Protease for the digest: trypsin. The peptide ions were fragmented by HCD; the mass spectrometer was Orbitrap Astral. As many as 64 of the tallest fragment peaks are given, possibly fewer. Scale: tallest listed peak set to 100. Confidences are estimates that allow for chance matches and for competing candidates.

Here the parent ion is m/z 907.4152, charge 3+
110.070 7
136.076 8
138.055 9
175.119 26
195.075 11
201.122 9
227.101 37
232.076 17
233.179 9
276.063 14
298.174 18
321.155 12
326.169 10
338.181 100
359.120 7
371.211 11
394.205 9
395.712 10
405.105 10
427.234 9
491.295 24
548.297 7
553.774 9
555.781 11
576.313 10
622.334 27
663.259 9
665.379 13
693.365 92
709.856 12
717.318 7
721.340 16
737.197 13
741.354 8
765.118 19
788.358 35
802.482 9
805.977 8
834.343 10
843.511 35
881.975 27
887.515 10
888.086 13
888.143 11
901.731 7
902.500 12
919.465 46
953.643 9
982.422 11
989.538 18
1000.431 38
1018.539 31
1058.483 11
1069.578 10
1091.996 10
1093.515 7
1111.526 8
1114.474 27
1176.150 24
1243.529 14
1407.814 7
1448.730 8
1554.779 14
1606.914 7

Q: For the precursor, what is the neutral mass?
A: It comes to 2719.224 Da, via (m/z − 1.00728) × 3.

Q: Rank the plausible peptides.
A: [TMTpro]-WMAPEVIAC[Carbamidomethyl]DENPDATYDYR - 0.99

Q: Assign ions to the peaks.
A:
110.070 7 ?
136.076 8 Y immonium
138.055 9 ?
175.119 26 y1
195.075 11 ?
201.122 9 ?
227.101 37 int PE
232.076 17 int AC[Carbamidomethyl]
233.179 9 ?
276.063 14 int C[Carbamidomethyl]D
298.174 18 ?
321.155 12 y2-NH3
326.169 10 int PEV
338.181 100 y2
359.120 7 int DEN
371.211 11 ?
394.205 9 ?
395.712 10 ?
405.105 10 int C[Carbamidomethyl]DE
427.234 9 ?
491.295 24 b1
548.297 7 ?
553.774 9 ?
555.781 11 ?
576.313 10 ?
622.334 27 b2
663.259 9 int PDATYD
665.379 13 a3
693.365 92 b3
709.856 12 ?
717.318 7 y5
721.340 16 ?
737.197 13 ?
741.354 8 ?
765.118 19 ?
788.358 35 y6
802.482 9 ?
805.977 8 ?
834.343 10 ?
843.511 35 ?
881.975 27 ?
887.515 10 ?
888.086 13 ?
888.143 11 ?
901.731 7 precursor-NH3 3+
902.500 12 ?
919.465 46 b5
953.643 9 ?
982.422 11 y8-H2O
989.538 18 ?
1000.431 38 y8
1018.539 31 b6
1058.483 11 ?
1069.578 10 ?
1091.996 10 ?
1093.515 7 ?
1111.526 8 ?
1114.474 27 y9
1176.150 24 ?
1243.529 14 y10
1407.814 7 ?
1448.730 8 ?
1554.779 14 ?
1606.914 7 ?

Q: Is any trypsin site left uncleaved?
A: Missed cleavages: none.

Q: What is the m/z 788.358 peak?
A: The peak at m/z 788.358 is assigned to y6, which represents the last 6 residues (ATYDYR), charge 1+.